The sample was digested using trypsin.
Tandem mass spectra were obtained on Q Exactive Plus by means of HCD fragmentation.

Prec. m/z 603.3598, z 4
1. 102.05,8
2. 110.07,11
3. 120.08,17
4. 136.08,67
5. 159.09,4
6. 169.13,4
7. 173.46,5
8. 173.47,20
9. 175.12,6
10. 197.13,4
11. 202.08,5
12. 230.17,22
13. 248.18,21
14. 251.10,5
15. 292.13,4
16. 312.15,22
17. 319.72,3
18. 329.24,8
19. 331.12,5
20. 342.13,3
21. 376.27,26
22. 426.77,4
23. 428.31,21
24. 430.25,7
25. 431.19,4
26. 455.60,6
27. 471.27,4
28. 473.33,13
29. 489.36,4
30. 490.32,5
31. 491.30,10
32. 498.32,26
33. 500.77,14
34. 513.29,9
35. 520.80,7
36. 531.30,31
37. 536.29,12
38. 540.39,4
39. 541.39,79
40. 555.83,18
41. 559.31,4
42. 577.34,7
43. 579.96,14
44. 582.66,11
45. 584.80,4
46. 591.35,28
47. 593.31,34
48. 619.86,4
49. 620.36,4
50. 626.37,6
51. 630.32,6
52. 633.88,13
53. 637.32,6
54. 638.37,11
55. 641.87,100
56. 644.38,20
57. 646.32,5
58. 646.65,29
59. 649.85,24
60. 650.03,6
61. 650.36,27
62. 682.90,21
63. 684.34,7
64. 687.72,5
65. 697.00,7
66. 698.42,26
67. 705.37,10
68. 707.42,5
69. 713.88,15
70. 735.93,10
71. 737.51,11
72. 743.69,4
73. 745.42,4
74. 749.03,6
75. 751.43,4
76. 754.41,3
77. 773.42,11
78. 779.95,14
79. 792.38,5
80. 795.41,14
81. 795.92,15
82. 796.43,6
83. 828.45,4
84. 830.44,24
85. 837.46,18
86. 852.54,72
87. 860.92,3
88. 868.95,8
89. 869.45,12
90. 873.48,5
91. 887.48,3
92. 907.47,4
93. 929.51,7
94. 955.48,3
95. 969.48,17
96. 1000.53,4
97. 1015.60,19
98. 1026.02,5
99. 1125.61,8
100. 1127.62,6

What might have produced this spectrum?
- (tmt)-VVLPVDYITADK(tmt)FDK(tmt) (prob. 99%)

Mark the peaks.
{"imm F": 120.08, "imm Y": 136.08, "int PV-CO": 169.13, "int PV": 197.13, "cleaved tag": 230.17, "int PVD": 312.15, "b1": 329.24, "y1": 376.27, "b2": 428.31, "y2": 491.30, "y4++": 498.32, "b3": 541.39, "y5++": 555.83, "y6++": 591.35, "y3-H2O": 620.36, "y3": 638.37, "y7++": 641.87, "y8++": 698.42, "b5": 737.51, "y9++": 779.95, "y10-H2O++": 828.45, "y10++": 837.46, "b6": 852.54, "b7": 1015.60}

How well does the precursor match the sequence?
Theoretical m/z = 603.3605, thus error = -1.1 ppm.

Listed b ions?
b1, b2, b3, b5, b6 and b7.